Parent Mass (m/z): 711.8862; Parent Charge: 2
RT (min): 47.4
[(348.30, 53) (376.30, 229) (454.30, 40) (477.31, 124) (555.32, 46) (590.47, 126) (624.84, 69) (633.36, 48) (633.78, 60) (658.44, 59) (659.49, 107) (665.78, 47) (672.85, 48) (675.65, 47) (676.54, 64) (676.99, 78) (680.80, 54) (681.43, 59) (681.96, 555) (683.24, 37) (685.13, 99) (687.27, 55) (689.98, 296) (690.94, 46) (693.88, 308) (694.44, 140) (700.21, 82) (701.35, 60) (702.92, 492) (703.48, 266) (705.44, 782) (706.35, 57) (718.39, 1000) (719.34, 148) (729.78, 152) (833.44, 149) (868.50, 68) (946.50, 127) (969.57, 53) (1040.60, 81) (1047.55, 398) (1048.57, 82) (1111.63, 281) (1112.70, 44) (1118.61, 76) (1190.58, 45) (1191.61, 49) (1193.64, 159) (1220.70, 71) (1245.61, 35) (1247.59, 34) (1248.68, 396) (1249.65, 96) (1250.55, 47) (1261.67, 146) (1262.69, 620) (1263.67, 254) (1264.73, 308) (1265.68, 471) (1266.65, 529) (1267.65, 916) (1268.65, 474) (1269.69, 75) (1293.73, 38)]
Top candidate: [TMTpro]-ATLDYTAAHR
Confidence in the match: confident, 99%
Mods: a TMTpro tag on the N-terminus; Monoisotopic mass: 1421.7588 Da; Precursor mass error: -0.6 ppm; Intensity explained: 41%; Precursor neutral mass: 1421.758 Da; Residues whose order the peaks leave open: none
Peak assignments:
  454.30 y4
  555.32 y5
  718.39 y6
  833.44 y7
  946.50 y8
  1047.55 y9
  376.30 b1
  477.31 b2
  590.47 b3
  705.44 b4
  868.50 b5
  969.57 b6
  1040.60 b7
  1111.63 b8
  1248.68 b9
  348.30 a1
  1220.70 a9
  702.92 prec-H2O++
  706.35 b4 isotope
  719.34 y6 isotope
  1048.57 y9 isotope
  1112.70 b8 isotope
  1249.65 b9 isotope

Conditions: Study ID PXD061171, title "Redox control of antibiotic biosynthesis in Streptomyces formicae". Organism: Streptomyces formicae. Experimental condition: material: whole-cell biomass; medium: SFM agar; time: 5 days growth. Peptides were generated by digestion with trypsin. These are CID spectra acquired on Orbitrap Eclipse. Fragment masses are of low resolution, good to about 0.5 m/z.